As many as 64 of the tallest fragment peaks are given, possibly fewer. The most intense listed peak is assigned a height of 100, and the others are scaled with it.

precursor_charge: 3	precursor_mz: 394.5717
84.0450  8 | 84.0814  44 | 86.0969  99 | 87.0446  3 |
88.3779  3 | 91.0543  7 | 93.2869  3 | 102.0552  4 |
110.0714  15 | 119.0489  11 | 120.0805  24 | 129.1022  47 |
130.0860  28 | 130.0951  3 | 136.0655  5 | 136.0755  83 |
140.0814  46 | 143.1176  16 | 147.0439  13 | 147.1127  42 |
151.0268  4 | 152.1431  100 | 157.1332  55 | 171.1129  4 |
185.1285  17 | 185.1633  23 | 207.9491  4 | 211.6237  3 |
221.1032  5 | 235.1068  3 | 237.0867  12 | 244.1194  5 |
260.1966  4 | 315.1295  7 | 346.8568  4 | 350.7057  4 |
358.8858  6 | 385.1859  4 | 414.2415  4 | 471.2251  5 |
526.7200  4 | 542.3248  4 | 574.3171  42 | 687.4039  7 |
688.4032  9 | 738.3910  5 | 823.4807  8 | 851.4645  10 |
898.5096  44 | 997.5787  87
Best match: AIVAERPQGIK (high, 99%)
Monoisotopic mass: 1180.6928 Da
Share of listed intensity explained: 49%
Backbone bonds with an ion: 6 of 10
Organism: Flavobacterium johnsoniae
Measured neutral mass: 1180.693 Da
Fragment assignments: 147.11 = y1 | 260.20 = y2 | 542.32 = y5 | 414.24 = y7++ | 898.51 = y8 | 997.58 = y9 | 185.13 = b2 | 129.10 = y1-H2O | 130.09 = y1-NH3 | 157.13 = a2 | 84.05 = Imm-E-H2O | 84.08 = Imm-K-NH3 | 86.10 = Imm-L/I | 102.06 = Imm-E

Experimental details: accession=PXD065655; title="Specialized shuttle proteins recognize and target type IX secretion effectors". Organism: Flavobacterium johnsoniae. Recorded for this sample: strain: CJ1827 (streptomycin-resistant derivative of ATCC 17061); material: cell lysate; medium: Casitone Yeast Extract (CYE); extract: anti-GFP co-immunoprecipitation after DSSO cross-linking. The proteins were cleaved with trypsin. Run on Q Exactive Plus. Note that fragments of known charge are reported as if singly charged.